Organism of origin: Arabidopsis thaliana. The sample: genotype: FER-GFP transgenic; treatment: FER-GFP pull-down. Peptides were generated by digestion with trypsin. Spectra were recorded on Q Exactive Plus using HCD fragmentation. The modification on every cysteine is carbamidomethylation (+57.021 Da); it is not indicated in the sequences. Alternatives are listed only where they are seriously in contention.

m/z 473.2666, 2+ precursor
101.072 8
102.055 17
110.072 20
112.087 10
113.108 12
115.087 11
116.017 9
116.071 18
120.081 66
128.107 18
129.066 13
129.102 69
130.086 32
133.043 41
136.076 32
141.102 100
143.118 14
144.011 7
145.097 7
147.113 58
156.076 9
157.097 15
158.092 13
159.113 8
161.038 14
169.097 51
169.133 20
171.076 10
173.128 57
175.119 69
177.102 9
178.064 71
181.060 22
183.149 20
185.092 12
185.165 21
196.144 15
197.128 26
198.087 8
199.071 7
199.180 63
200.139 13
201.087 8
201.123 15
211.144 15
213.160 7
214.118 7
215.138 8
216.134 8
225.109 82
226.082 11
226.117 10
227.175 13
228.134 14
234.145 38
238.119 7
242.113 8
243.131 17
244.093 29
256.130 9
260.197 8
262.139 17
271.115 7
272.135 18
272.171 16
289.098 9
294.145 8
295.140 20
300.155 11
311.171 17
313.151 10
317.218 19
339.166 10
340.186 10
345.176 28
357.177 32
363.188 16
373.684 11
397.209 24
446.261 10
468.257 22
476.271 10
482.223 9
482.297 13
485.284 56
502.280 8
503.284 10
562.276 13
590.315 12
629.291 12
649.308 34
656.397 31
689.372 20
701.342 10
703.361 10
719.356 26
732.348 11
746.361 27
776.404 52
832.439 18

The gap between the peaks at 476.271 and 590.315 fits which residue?
Here the gap is 114.044, a match for asparagine (N) with its residue mass of 114.043.

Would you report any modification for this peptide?
No reportable modification.

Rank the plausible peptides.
{"ILENIESK": "99%"}

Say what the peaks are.
102.055,imm E
129.102,y1-H2O
130.086,y1-NH3
147.113,y1
199.180,a2
216.134,y2-H2O
227.175,b2
234.145,y2
345.176,y3-H2O
363.188,y3
476.271,y4
590.315,y5
701.342,y6-H2O
719.356,y6
832.439,y7